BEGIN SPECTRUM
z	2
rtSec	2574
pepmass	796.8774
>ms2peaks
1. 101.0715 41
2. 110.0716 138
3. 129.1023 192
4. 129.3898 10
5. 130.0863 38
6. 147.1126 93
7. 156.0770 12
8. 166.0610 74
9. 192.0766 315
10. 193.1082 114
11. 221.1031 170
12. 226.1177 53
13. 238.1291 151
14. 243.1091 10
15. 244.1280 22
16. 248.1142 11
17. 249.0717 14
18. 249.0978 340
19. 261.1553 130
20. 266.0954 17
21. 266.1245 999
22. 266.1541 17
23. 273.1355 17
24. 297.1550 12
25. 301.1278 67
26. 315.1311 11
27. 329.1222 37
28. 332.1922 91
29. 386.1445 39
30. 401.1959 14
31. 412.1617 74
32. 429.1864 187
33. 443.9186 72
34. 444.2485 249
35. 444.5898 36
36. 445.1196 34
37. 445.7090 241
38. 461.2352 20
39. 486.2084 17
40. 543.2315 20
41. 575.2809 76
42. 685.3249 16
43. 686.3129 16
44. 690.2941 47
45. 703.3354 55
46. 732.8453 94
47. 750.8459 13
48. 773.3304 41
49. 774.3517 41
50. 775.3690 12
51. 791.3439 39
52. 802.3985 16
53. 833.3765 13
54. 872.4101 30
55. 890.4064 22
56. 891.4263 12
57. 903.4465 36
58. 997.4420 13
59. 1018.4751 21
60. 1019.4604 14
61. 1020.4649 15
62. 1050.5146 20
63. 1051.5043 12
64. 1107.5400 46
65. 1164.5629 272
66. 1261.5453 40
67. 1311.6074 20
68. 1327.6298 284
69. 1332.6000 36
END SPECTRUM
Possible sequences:
  (+57.02)-AHYGGFTVQNEANK, 65%
  AH(+57.02)YGGFTVQNEANK, 15%
Too few site-determining ions to place the modification firmly.
What each peak is, taking the likeliest candidate:
101.0715 → a1
110.0716 → imm H
129.1023 → y1-H2O
130.0863 → y1-NH3
147.1126 → y1
238.1291 → a2
243.1091 → internal QN
244.1280 → y2-NH3
248.1142 → b2-H2O
261.1553 → y2
266.1245 → b2
273.1355 → internal HY-CO
301.1278 → internal HY
315.1311 → internal NEA
332.1922 → y3
401.1959 → a3
429.1864 → b3
445.7090 → b8++
461.2352 → y4
486.2084 → b4
543.2315 → b5
575.2809 → y5
685.3249 → y6-H2O
686.3129 → y6-NH3
690.2941 → b6
703.3354 → y6
732.8453 → y13++
773.3304 → b7-H2O
791.3439 → b7
802.3985 → y7
872.4101 → b8-H2O
890.4064 → b8
903.4465 → y8
1018.4751 → b9
1050.5146 → y9
1107.5400 → y10
1164.5629 → y11
1261.5453 → b11
1327.6298 → y12
1332.6000 → b12

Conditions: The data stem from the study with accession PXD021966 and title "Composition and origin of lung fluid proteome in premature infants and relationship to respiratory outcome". Biological source: Homo sapiens. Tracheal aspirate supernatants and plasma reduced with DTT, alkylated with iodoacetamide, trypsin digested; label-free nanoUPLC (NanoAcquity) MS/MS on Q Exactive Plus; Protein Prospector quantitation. Recorded for this sample: material: blood plasma; clinical group: intubated premature infant with lung injury. Peptides were produced with trypsin as the protease. Fragmentation technique: HCD.